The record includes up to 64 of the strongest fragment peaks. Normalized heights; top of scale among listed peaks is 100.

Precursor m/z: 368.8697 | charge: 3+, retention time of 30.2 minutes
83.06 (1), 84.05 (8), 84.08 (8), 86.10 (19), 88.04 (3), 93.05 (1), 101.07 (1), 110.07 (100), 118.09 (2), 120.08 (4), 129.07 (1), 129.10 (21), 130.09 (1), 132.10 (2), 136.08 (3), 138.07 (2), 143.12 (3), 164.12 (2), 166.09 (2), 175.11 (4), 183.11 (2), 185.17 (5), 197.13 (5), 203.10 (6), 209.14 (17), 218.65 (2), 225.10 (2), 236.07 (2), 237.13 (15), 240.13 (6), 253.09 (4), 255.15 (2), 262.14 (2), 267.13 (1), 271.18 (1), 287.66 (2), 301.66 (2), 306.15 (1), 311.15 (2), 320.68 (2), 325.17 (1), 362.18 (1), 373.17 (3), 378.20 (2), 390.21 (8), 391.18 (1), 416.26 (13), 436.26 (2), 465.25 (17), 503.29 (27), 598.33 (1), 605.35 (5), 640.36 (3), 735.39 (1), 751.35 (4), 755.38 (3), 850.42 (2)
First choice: HVIDHSGARL
Chance of being right: 99%
Also possible: none
Modifications: none
Calculated monoisotopic mass: 1103.5836 Da
Bond coverage: 6 of 9
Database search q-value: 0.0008
Source protein: Tubulin-folding cofactor B (TBCB, Q99426)
Order not shown by the fragments: H1-V2, G7-R9
What each peak is: 86.10 = imm L/I, 88.04 = imm D, 101.07 = internal GA-28, 110.07 = imm H, 129.07 = internal GA, 132.10 = y1, 209.14 = a2, 225.10 = internal HS, 237.13 = b2, 253.09 = internal DH, 271.18 = y2-17, 301.66 = b5^2, 320.68 = y6^2, 378.20 = y7^2, 416.26 = y4, 465.25 = b4, 503.29 = y5, 640.36 = y6, 755.38 = y7

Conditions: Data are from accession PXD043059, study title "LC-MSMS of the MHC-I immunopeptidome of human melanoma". This sample is of Homo sapiens origin. Sample details: extract: MHC class I immunoprecipitated peptides. No protease was added before measurement. The instrument used was orbitrap.